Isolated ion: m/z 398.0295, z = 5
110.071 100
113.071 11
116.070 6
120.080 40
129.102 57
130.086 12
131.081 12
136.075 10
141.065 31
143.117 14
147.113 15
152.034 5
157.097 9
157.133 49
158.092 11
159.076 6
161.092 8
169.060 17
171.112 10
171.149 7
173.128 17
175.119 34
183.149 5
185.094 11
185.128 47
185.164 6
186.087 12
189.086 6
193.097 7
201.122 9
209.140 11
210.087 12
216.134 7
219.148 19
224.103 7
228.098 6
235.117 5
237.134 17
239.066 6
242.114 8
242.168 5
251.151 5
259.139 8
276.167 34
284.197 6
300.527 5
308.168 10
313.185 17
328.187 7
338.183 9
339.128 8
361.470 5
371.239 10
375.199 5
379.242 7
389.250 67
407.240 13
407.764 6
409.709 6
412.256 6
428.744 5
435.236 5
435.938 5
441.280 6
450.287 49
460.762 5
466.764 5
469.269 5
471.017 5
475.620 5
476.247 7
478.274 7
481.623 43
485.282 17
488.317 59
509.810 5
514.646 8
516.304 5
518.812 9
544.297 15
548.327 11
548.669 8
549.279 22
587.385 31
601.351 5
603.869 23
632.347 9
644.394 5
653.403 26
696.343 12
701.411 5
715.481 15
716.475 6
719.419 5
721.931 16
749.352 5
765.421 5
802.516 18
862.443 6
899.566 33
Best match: ANGTTVHVGIHPSKVVITR - 0.99
Mods: none | Chemical formula: C87H148N28O25 | Calculated mass: 1985.1170 Da | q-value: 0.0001 | Precursor neutral mass: 1985.111 Da
Peak identities: 175.12 [y1]; 276.17 [y2]; 389.25 [y3]; 488.32 [y4]; 587.39 [y5]; 715.48 [y6]; 802.52 [y7]; 899.57 [y8]; 450.29 [y8++]; 300.53 [y8+++]; 518.81 [y9++]; 603.87 [y11++]; 653.40 [y12++]; 435.94 [y12+++]; 721.93 [y13++]; 481.62 [y13+++]; 514.65 [y14+++]; 548.33 [y15+++]; 186.09 [b2]; 259.14 [y2-NH3]; 371.24 [y3-H2O]; 441.28 [y8-H2O++]; 509.81 [y9-H2O++]; 644.39 [y12-H2O++]; 169.06 [b2-NH3]; 158.09 [a2]; 129.10 [int. VG-CO]; 131.08 [int. GT-CO]; 141.07 [int. GT-H2O]; 143.12 [int. GI-CO]; 157.10 [int. VG]; 159.08 [int. GT]; 171.11 [int. GI]; 173.13 [int. TV-CO]; 185.09 [int. PS]; 201.12 [int. TV]; 209.14 [int. VH-CO]; 216.13 [int. SK]; 235.12 [int. HP]; 237.13 [int. VH]; 251.15 [int. IH]; 308.17 [int. GIH]; 313.19 [int. PSK]; 338.18 [int. TVH]; 407.24 [int. HVGI]; 412.26 [int. PSKV]; 435.24 [int. IHPS]; 110.07 [imm. H]

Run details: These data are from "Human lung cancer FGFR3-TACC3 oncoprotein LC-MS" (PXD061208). Sample organism: Homo sapiens. Sample conditions: strain: A549; material: cell lysate immunoprecipitate; genotype: FGFR3 overexpression; extract: anti-FLAG immunoprecipitation. Protein digestion was performed with trypsin. Mass spectrometer Orbitrap Exploris 480, fragmentation HCD.